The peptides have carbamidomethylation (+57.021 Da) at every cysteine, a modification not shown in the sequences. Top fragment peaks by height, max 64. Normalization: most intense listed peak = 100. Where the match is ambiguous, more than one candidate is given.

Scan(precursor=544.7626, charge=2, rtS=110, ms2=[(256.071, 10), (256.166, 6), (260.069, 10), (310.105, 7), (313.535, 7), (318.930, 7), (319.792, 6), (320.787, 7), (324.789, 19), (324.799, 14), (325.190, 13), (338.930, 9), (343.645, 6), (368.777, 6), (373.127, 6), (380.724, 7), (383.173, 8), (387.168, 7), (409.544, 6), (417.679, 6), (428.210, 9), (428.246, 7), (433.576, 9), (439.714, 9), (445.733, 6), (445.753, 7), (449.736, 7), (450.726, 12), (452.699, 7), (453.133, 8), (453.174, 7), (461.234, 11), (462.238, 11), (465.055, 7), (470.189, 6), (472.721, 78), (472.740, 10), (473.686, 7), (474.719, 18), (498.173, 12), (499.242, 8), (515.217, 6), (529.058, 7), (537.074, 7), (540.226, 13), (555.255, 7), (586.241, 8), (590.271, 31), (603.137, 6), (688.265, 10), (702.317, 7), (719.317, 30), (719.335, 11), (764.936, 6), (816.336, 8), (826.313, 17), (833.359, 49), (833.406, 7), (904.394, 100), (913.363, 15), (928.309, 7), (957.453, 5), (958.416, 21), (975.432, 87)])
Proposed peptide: IAANEEAQDK 99%
Modified residues: none
Elemental formula: C44H73N13O19
Monoisotopic mass: 1087.5146 Da
Precursor mass error: -3.6 ppm
Bond coverage: 6 of 9
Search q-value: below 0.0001
Source protein: Nuclear autoantigenic sperm protein (NASP, Q2T9P4)
Position in protein: 447-456
Organism: Bos taurus
Precursor neutral mass: 1087.511 Da
Residues the ladder does not order: A7-K10
Assigned peaks:
mz,ion
461.234,y(4)
590.271,y(5)
719.317,y(6)
833.359,y(7)
904.394,y(8)
452.699,y(8)++
975.432,y(9)
256.166,b(3)
499.242,b(5)
816.336,y(7)-NH3
958.416,y(9)-NH3

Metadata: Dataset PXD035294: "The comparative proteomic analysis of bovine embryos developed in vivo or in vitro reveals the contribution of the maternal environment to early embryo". Source organism: Bos taurus. Experimental condition: material: pool of 4 embryos; time: 4-6 cell stage. The proteins were cleaved with trypsin. Data acquired on timsTOF.